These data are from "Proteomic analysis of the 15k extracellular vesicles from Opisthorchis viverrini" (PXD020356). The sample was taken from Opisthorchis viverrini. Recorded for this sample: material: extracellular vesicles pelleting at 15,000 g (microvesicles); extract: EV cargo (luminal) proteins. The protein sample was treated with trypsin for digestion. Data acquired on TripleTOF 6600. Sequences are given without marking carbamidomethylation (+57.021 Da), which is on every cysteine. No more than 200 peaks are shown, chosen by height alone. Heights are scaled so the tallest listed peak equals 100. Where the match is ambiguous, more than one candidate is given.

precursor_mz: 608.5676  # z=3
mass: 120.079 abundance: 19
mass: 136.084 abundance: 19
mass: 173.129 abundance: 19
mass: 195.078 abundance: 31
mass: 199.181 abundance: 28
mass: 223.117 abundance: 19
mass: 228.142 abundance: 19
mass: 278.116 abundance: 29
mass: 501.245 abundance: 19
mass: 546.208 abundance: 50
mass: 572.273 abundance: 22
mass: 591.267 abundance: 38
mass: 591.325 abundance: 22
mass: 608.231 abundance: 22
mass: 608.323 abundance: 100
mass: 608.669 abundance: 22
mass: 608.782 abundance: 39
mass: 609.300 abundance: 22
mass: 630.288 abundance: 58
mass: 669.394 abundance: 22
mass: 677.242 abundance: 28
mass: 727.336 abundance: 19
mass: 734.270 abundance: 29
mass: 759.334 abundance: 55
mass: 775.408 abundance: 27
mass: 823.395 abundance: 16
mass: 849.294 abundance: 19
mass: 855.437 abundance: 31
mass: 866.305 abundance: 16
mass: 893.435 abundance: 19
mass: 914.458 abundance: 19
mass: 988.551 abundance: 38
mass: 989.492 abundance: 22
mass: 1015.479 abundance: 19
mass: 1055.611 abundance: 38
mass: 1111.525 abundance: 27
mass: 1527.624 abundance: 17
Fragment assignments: y3 +YYR 501.245 | y4 +E 630.288 | y5 +E 759.334 | b4 546.208 | b5 +M 677.242 | b6 +G 734.270 | b7 +D 849.294
ID: HYNMMGDSEEEYYR, 0.99
Modifications: none | Elemental formula: C77H106N20O28S2 | Calculated monoisotopic mass: 1822.6927 Da | Precursor error: -6.4 ppm | Precursor neutral mass: 1822.681 Da | Residues the ladder does not order: H1-M4, S8-E9, Y12-R14